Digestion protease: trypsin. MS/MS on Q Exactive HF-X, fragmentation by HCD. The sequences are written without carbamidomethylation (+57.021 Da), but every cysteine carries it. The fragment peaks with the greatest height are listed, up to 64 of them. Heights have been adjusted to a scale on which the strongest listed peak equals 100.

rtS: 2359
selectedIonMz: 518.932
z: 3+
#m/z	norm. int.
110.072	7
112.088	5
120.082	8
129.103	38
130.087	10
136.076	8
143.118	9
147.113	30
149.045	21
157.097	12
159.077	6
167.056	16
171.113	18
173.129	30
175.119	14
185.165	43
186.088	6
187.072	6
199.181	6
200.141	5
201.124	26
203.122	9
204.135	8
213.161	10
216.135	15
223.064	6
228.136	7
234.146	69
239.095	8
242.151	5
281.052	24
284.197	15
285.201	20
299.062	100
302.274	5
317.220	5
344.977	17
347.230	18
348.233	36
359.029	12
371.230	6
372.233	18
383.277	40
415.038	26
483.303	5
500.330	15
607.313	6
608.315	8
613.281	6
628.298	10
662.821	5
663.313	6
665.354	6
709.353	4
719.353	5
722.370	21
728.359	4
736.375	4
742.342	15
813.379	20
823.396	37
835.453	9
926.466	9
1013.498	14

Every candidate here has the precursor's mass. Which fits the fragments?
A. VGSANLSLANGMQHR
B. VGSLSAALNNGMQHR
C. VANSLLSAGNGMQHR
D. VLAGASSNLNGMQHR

The answer is A.

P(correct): 99%
Interpreted peaks:
175.12	y1+
628.30	y5+
742.34	y6+
813.38	y7+
926.47	y8+
1013.50	y9+
728.36	y14++
157.10	b2+
719.35	y14-H2O++
129.10	a2+
216.14	a3+
110.07	Imm-H
112.09	Imm-R-NH3